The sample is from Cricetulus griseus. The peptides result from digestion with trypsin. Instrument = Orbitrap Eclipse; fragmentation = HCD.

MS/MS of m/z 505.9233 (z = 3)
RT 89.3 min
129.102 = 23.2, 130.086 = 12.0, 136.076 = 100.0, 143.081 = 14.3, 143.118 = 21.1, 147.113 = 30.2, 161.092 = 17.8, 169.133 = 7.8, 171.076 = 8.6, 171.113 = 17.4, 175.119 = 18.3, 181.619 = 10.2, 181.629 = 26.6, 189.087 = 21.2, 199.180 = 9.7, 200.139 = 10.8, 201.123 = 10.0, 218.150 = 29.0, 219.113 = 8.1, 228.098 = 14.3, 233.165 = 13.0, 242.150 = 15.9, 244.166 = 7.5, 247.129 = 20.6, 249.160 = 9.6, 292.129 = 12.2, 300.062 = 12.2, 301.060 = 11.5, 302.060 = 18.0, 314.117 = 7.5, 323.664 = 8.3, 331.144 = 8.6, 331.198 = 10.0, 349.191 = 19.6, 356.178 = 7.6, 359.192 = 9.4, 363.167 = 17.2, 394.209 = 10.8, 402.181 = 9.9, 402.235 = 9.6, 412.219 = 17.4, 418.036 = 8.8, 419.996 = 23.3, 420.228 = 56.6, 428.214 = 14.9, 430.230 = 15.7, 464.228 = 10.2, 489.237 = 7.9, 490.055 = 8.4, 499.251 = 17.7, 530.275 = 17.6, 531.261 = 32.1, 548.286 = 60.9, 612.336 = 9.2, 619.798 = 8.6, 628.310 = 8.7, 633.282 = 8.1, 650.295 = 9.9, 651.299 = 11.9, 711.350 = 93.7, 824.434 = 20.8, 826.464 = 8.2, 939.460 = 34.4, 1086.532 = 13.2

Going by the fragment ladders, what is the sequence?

Neutral mass 1514.748 Da (precursor m/z 505.9233, 3+).

y-ion ladder, read starting at the C-terminus, from H2O plus a proton (19.018):
y1 147.113: +128.095 = K
y2 218.150: +71.037 = A
y3 349.191: +131.041 = M
y4 420.228: +71.037 = A
y5 548.286: +128.058 = Q
y6 711.350: +163.064 = Y
y7 824.434: +113.084 = L/I
y8 939.460: +115.026 = maybe D
y9 1086.532: +147.072 = F
Last y ion to whole peptide (MH+): 429.22 = an unassigned stretch

b-ion series, N-terminus onward, starting at 1.007 (a proton):
b2 189.087: +188.080 = a gap that could be G + M, or S + T
b4 359.192: +170.105 = a gap that could be A + V, or G + L/I
b5 430.230: +71.038 = A

These singly charged ions give only part of the sequence: [gap 188.080][gap 170.105]AF[gap 115.026]LYQAMAK. Mass does not tell L from I, so L stands for either.

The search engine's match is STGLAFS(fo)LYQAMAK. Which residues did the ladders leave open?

ST weighs 188.080, for the gap of 188.080.
GL weighs 170.106, for the gap of 170.105.
S(fo) weighs 115.027, for the gap of 115.026.
The peptide's calculated mass is 1514.744 Da.

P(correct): 0.90
Interpreted peaks: Imm-Y 136.076; y6 711.350; y5 548.286; y4 420.228; y8 939.460; y5-NH3 531.261; y1 147.113; y2 218.150; y1-H2O 129.102; b2 189.087; internal-GL-CO 143.118; y7 824.434; y3 349.191; a2 161.092; internal-GL 171.113; b5-H2O 412.219; internal-YQA 363.167; internal-GLA 242.150; b5 430.230; b3-H2O 228.098; y9 1086.532; internal-YQ 292.129; y1-NH3 130.086; y2-H2O 200.139; a4 331.198; y2-NH3 201.123; internal-QAMA 402.181; a5 402.235; b4 359.192; internal-QAM 331.144; b2-H2O 171.076; internal-AF 219.113; y6++ 356.178